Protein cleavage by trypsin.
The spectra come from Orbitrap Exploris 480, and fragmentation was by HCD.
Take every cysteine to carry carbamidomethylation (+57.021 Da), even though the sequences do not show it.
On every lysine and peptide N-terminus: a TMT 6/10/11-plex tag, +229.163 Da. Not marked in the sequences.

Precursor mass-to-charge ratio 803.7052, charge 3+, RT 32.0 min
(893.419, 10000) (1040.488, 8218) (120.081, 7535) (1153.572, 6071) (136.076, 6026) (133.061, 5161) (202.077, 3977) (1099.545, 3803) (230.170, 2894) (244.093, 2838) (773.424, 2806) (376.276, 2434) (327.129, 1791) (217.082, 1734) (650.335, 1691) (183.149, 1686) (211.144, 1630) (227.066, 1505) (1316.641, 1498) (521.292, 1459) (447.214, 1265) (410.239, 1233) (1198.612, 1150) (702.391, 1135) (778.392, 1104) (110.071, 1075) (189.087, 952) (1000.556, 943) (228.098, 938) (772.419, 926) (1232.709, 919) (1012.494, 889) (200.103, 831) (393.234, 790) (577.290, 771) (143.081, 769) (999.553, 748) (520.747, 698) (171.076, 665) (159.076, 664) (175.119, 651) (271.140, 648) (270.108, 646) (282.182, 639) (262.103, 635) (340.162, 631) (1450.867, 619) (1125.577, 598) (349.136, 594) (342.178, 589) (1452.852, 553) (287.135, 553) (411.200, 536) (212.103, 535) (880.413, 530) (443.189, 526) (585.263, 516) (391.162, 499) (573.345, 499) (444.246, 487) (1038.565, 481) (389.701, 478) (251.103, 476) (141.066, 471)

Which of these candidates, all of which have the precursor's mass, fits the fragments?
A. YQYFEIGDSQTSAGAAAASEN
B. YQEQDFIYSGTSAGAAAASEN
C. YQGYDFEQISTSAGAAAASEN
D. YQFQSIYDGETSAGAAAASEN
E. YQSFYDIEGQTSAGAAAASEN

Candidate B, YQEQDFIYSGTSAGAAAASEN. Count the b and y ions that match: 5 for A, 11 for B, 5 for C, 5 for D and 5 for E.

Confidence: 99%
Peaks accounted for:
133.061 y1
262.103 y2
349.136 y3
393.234 b1
521.292 b2
650.335 b3
778.392 b4
893.419 b5
1040.488 b6
1153.572 b7
1316.641 b8
244.093 y2-H2O
1012.494 a6
1125.577 a7
141.066 int(GT-H2O)
143.081 int(AA)
159.076 int(GT)
171.076 int(TS-H2O)
189.087 int(TS)
200.103 int(AGA)
217.082 int(SE)
251.103 int(YS)
271.140 int(AGAA)
287.135 int(SAGA)
391.162 int(QDF)
120.081 imm(F)
136.076 imm(Y)
230.170 tag ion